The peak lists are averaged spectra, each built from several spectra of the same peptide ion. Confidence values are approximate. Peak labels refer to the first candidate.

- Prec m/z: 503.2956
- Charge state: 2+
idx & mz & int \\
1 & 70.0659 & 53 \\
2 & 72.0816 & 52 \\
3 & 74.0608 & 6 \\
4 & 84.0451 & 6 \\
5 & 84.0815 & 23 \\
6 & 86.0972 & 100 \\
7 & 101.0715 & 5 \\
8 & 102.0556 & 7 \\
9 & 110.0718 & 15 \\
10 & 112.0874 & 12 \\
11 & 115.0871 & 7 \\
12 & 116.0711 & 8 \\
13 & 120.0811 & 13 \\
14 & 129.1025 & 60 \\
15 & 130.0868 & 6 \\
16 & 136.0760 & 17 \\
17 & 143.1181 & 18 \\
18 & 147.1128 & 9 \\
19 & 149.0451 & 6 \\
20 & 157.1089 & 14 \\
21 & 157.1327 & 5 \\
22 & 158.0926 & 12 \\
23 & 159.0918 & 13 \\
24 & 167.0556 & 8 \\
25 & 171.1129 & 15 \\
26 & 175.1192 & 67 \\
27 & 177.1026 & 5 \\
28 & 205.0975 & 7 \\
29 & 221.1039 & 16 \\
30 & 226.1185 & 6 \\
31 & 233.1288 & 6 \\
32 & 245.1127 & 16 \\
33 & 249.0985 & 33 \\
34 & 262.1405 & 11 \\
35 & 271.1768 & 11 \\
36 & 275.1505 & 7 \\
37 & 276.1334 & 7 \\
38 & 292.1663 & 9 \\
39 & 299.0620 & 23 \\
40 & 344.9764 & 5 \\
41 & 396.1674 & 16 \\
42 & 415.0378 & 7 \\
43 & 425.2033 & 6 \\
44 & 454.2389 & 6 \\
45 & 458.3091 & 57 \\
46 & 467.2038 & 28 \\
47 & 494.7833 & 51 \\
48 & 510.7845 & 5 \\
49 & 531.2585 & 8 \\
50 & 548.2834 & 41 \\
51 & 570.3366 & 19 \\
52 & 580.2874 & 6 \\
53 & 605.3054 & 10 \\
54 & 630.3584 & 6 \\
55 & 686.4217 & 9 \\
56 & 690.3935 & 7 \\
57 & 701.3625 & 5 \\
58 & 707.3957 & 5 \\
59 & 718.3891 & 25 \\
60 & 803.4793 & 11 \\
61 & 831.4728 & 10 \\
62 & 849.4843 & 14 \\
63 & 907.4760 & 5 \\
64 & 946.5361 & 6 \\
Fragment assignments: imm L/I 86.0972, imm R-NH3 112.0874, imm Y 136.0760, internal GL-CO 143.1181, y1-H2O 157.1089, y1-NH3 158.0926, internal GL 171.1129, y1 175.1192, y2-NH3 271.1768, y4 458.3091, precursor-NH3++ 494.7833, b4-NH3 531.2585, b4 548.2834, b5 605.3054, y6 686.4217, a6 690.3935, b6-NH3 701.3625, b6 718.3891, a7 803.4793, b7 831.4728, y7 849.4843
Rank 1: RYLDGLIR
Assignment confidence: 0.99
Alternative assignments: none
PTMs: none
Formula: C45H76N14O12
Share of listed intensity explained: 48%

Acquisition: The sample was prepared from Escherichia coli. Frag. method: HCD.